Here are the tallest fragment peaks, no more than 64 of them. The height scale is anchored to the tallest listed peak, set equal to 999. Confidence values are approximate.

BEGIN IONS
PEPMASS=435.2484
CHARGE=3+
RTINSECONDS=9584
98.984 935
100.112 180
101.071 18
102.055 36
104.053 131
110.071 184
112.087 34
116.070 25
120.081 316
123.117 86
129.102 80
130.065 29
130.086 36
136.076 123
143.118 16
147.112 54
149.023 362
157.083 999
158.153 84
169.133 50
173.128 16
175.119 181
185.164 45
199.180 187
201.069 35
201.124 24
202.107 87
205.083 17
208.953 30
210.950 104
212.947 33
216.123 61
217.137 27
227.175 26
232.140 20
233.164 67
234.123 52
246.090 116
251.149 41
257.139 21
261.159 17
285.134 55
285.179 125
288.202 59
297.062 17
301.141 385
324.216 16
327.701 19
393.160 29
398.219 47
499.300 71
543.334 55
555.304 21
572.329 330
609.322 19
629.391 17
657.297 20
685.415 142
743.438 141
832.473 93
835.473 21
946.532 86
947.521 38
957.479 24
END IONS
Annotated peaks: 104.053 is Imm-M, 110.071 is Imm-H, 112.087 is Imm-R-17, 120.081 is Imm-F, 175.119 is y1, 199.180 is a2, 227.175 is b2, 288.202 is y2, 393.160 is internal-MNF, 398.219 is internal-FLH, 555.304 is y4-17, 572.329 is y4, 685.415 is y5, 946.532 is y7
Interpretation: LIMNFLHFLR (prob. 99%)
Modifications: none | Precursor mass error: -2.8 ppm | Backbone bonds with an ion: 6 of 9 | Precursor neutral mass: 1302.723 Da

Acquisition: Sample species: Schistosoma mansoni. Conditions of this sample: material: male posterior third (back end); time: adult, 45 days after mouse infection; sex: male. Digest: trypsin.